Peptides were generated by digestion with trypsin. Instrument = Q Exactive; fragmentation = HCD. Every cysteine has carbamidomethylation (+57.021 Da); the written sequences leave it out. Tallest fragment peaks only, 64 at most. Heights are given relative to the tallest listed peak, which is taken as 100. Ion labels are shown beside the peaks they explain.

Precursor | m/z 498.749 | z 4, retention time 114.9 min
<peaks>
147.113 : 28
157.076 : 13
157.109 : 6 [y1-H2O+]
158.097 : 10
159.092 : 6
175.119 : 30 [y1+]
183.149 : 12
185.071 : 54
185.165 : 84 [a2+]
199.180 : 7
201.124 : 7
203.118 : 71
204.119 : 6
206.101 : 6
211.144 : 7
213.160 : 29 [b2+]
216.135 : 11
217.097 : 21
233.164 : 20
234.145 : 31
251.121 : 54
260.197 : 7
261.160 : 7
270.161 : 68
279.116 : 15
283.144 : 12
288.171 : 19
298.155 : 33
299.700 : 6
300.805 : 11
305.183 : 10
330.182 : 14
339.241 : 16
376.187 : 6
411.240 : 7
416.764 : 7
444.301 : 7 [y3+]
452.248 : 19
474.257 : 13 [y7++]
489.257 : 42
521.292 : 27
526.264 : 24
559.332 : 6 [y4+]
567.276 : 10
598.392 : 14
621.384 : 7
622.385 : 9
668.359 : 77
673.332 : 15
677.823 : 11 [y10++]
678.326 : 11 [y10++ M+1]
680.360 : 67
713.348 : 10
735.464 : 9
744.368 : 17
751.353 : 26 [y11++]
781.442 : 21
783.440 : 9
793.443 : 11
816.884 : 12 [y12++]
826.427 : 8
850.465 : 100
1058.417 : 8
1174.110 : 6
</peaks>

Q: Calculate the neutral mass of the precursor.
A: The value is 1990.967 Da, the product of (m/z − 1.00728) and 4.

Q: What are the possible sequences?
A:
  VLFMFYEDMKEDIRR [almost certain]

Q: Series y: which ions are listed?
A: y1, y3, y4, y7, y10, y11 and y12.

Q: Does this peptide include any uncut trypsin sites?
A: Cleavage was missed after K10 and R14, for a total of 2.

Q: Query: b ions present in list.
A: b2.